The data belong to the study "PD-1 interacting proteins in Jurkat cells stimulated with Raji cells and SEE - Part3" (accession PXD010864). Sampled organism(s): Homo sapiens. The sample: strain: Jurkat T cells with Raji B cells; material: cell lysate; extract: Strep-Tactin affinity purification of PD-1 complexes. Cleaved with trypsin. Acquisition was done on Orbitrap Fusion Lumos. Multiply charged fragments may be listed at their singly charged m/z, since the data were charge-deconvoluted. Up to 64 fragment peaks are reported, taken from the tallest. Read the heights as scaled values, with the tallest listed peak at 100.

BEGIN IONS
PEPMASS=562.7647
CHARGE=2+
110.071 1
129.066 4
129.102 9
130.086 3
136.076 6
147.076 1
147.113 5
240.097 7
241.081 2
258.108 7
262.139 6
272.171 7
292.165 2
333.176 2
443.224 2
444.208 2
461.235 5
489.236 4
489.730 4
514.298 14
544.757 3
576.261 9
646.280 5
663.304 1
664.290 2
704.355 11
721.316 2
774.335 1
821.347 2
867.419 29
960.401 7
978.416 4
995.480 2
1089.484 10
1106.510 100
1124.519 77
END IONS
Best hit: EQYKDQADK
Reliability: 0.99
Formula: C47H73N13O19 | Calculated monoisotopic mass: 1123.5146 Da | Explained intensity: 59% | Bond coverage: 8 of 8 | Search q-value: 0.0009 | Organism: Homo sapiens | Peptide ends: one end was not made by the enzyme
Ions assigned: 147.113 (y1), 262.139 (y2), 333.176 (y3), 461.235 (y4), 576.261 (y5), 704.355 (y6), 867.419 (y7), 995.480 (y8), 258.108 (b2), 664.290 (b5), 978.416 (b8), 129.102 (y1-H2O), 130.086 (y1-NH3), 443.224 (y4-H2O), 444.208 (y4-NH3), 489.236 (y8-H2O++), 489.730 (y8-NH3++), 240.097 (b2-H2O), 241.081 (b2-NH3), 646.280 (b5-H2O), 774.335 (b6-H2O), 960.401 (b8-H2O), 1124.519 (p), 136.076 (Y immonium)